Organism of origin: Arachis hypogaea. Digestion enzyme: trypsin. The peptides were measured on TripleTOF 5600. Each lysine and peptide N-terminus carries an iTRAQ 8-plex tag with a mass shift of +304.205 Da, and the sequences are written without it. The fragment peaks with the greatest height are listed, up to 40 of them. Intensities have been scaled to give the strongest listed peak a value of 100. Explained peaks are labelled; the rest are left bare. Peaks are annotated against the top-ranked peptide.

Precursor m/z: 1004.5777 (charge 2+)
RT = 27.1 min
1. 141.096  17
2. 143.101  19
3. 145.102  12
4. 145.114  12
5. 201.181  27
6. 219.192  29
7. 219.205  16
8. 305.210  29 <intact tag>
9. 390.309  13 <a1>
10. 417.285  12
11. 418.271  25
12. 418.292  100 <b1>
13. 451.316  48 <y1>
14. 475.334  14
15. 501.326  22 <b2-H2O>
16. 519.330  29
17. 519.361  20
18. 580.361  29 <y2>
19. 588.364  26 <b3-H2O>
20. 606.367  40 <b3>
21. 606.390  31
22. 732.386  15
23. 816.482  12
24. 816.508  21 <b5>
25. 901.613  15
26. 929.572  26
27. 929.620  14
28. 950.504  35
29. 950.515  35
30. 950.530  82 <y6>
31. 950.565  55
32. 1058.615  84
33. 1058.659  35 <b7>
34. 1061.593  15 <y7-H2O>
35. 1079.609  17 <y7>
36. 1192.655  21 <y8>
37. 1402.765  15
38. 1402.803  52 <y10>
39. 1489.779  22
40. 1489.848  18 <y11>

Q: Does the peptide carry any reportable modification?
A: No reportable modification.

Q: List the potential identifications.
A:
  ITSPLLEPSSVEK | 99%

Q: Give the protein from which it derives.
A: Proteasome alpha-type subunits domain-containing protein (Ahy_B09g099764, A0A444XVQ8), residues 104 to 116 (other genes whose proteins hold it: 1).

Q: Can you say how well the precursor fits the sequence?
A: Referenced to the computed m/z of 1004.5929, the error is -15.2 ppm.

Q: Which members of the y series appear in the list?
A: y1, y2, y6, y7, y8, y10 and y11.